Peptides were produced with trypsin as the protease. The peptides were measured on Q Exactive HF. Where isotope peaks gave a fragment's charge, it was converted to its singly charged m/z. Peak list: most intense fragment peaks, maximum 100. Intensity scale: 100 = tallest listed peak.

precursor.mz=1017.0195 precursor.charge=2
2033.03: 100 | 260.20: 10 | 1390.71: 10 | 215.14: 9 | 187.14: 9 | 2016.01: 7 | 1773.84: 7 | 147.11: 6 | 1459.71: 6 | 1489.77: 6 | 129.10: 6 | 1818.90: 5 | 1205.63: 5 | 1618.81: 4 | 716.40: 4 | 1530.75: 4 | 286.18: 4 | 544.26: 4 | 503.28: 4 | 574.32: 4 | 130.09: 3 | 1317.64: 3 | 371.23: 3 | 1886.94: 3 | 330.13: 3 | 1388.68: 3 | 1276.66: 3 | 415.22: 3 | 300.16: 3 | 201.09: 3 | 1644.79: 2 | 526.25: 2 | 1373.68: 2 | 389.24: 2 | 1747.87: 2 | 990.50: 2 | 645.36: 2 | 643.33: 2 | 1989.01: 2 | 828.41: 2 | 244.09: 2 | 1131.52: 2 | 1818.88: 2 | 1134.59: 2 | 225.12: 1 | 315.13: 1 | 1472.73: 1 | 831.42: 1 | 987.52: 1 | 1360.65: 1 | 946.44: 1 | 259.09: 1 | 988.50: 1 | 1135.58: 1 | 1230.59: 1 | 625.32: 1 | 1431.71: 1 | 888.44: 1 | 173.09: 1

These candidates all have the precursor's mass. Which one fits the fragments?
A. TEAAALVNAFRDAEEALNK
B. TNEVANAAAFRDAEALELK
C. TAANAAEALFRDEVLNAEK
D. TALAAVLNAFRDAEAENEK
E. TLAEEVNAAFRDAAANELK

Answer: E

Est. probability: 99%
Fragment assignments: 129.10 = y1-H2O; 130.09 = y1-NH3; 147.11 = y1; 173.09 = AE-CO internal; 187.14 = a2; 201.09 = AE internal; 215.14 = b2; 244.09 = NE internal; 259.09 = EE internal; 260.20 = y2; 286.18 = b3; 315.13 = ANE internal; 330.13 = AEE internal; 371.23 = y3-H2O; 389.24 = y3; 415.22 = b4; 503.28 = y4; 526.25 = b5-H2O; 544.26 = b5; 574.32 = y5; 625.32 = b6-H2O; 643.33 = b6; 645.36 = y6; 716.40 = y7; 828.41 = b8; 831.42 = y8; 987.52 = y9; 1134.59 = y10; 1205.63 = y11; 1276.66 = y12; 1317.64 = b12; 1373.68 = y13-NH3; 1388.68 = b13; 1390.71 = y13; 1431.71 = a14; 1459.71 = b14; 1489.77 = y14; 1530.75 = b15; 1618.81 = y15; 1644.79 = b16; 1747.87 = y16; 1773.84 = b17; 1818.90 = y17; 2033.03 = prec